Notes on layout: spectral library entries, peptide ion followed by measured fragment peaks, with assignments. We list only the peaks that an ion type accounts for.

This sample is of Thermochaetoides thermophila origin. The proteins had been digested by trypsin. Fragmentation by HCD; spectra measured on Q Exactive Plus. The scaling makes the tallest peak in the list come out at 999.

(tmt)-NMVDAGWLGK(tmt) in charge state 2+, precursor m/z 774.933
159.0914 [51] (imm. W)
230.1697 [875] (intact tag)
316.2176 [74] (a1)
344.2123 [399] (b1)
376.2747 [545] (y1)
416.2697 [312] (y2-NH3)
433.2961 [507] (y2)
447.2578 [181] (a2)
475.2526 [456] (b2)
546.3268 [79] (a3)
546.3804 [320] (y3)
574.3214 [286] (b3)
672.3224 [47] (b4-NH3)
689.3483 [999] (b4)
732.4597 [175] (y4)
760.3854 [238] (b5)
789.4874 [392] (y5)
817.4073 [346] (b6)
860.5178 [730] (y6)
975.5391 [328] (y7)
1003.4860 [266] (b7)
1074.6130 [222] (y8)
1116.5665 [190] (b8)
1173.5918 [83] (b9)
1205.6542 [135] (y9)
Confidence in the match: 99%

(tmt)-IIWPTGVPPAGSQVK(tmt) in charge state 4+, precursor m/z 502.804
159.0912 [145] (imm. W)
169.0968 [36] (int PA)
195.1124 [49] (int PP)
216.0974 [45] (int SQ)
226.1180 [56] (int PAG)
230.1697 [107] (intact tag)
266.1492 [145] (int PPA)
315.2581 [67] (a1)
323.1704 [204] (int PPAG)
343.2532 [209] (b1)
355.1967 [31] (int PTGV)
376.2747 [999] (y1)
410.2014 [70] (int PPAGS)
428.3415 [40] (a2)
449.2712 [31] (y7-H2O^2+)
456.3372 [549] (b2)
458.2756 [113] (y7^2+)
475.3430 [695] (y2)
497.7965 [102] (y8-H2O^2+)
506.8017 [637] (y8^2+)
538.2607 [94] (int PPAGSQ)
586.3751 [183] (y3-NH3)
603.4015 [132] (y3)
614.4214 [77] (a3)
642.4167 [743] (b3)
690.4342 [40] (y4)
747.4552 [99] (y5)
818.4930 [88] (y6)
840.5201 [33] (b5)
879.5274 [64] (b6-H2O)
897.5377 [302] (b6)
915.5449 [80] (y7)
968.6133 [49] (a7)
978.5963 [300] (b7-H2O)
996.6070 [183] (b7)
1012.5939 [34] (y8)
Confidence in the match: 99%

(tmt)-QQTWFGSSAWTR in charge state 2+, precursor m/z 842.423
120.0805 [254] (imm. F)
158.0915 [116] (y1-NH3)
159.0912 [538] (imm. W)
175.1184 [800] (y1)
230.1696 [999] (intact tag)
259.1394 [229] (y2-NH3)
276.1655 [131] (y2)
330.2325 [399] (a1)
358.2275 [875] (b1)
445.2188 [177] (y3-NH3)
458.2914 [133] (a2)
462.2448 [106] (y3)
486.2858 [545] (b2)
533.2815 [106] (y4)
559.3375 [145] (a3)
587.3341 [493] (b3)
620.3152 [117] (y5)
745.4172 [156] (a4)
755.4008 [100] (b4-H2O)
764.3682 [496] (y7)
773.4135 [527] (b4)
833.4177 [507] (prec-H2O^2+)
833.9138 [998] (prec-NH3^2+)
892.4913 [112] (a5)
911.4359 [504] (y8)
920.4825 [341] (b5)
977.5010 [180] (b6)
1064.5299 [247] (b7)
1097.5111 [594] (y9)
1133.5519 [152] (b8-H2O)
1151.5613 [351] (b8)
1198.5579 [599] (y10)
1204.5883 [150] (b9-H2O)
1222.6013 [561] (b9)
1309.5996 [165] (y11-NH3)
1326.6188 [721] (y11)
1408.6766 [150] (b10)
Confidence in the match: 99%